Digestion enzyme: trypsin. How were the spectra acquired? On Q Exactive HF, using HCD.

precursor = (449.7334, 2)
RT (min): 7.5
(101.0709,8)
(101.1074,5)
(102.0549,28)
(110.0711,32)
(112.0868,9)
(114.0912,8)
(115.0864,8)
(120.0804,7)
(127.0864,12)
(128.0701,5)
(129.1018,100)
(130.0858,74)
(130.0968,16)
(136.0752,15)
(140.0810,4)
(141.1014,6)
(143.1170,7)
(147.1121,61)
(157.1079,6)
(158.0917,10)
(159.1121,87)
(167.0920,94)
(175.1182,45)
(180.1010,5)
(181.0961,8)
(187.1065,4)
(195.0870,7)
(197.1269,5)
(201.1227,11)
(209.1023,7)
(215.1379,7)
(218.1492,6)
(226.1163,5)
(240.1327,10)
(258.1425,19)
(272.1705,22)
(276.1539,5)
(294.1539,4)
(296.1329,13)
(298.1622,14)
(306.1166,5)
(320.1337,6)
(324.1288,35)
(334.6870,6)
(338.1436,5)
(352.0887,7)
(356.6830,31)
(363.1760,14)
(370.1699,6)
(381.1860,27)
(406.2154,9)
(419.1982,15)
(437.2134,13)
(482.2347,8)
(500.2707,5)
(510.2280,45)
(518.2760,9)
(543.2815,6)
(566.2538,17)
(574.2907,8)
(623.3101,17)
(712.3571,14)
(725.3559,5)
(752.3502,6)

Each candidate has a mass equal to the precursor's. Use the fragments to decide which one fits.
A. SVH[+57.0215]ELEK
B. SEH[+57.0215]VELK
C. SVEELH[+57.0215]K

A, that is, SVH[+57.0215]ELEK.

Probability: 0.90
Fragment matches: imm K 101.1074, imm E 102.0549, imm H 110.0711, y1-H2O 129.1018, y1-NH3 130.0858, y1 147.1121, a2 159.1121, b2 187.1065, y2-H2O 258.1425, y2 276.1539, VH[+57.0215] internal 294.1539, H[+57.0215]E-CO internal 296.1329, H[+57.0215]E-H2O internal 306.1166, H[+57.0215]E internal 324.1288, y5++ 356.6830, b3-H2O 363.1760, b3 381.1860, y6++ 406.2154, H[+57.0215]EL-H2O internal 419.1982, H[+57.0215]EL internal 437.2134, a4 482.2347, y4-H2O 500.2707, b4 510.2280, y4 518.2760, H[+57.0215]ELE internal 566.2538, b5 623.3101, y5 712.3571, b6 752.3502